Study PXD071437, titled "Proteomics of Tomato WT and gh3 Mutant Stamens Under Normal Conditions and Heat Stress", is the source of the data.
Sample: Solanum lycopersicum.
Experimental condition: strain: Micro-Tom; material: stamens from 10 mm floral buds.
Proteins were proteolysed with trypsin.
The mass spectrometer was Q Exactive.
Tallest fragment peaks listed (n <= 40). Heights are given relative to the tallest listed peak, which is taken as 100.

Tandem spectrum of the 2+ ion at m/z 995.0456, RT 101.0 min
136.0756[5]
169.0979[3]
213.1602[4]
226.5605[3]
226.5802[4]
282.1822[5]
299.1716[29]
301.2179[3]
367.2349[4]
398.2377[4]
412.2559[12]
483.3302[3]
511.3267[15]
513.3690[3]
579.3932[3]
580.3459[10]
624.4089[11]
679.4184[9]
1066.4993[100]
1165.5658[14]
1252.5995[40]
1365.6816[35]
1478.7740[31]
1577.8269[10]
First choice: IGQLVILSVPGEFTTMAGR, probability 90%
Elemental formula: C89H149N23O26S; Calculated mass: 1988.0765 Da; Share of listed intensity explained: 86%; Order not fixed by the main ion series: I1-Q3, P10-R19
Marked peaks: 1066.50 -> y10, 1252.60 -> y12, 1365.68 -> y13, 1478.77 -> y14, 299.17 -> b3, 511.33 -> b5, 1165.57 -> y11, 412.26 -> b4, 624.41 -> b6, 1577.83 -> y15, 213.16 -> int(LV), 398.24 -> int(GQLV), 483.33 -> a5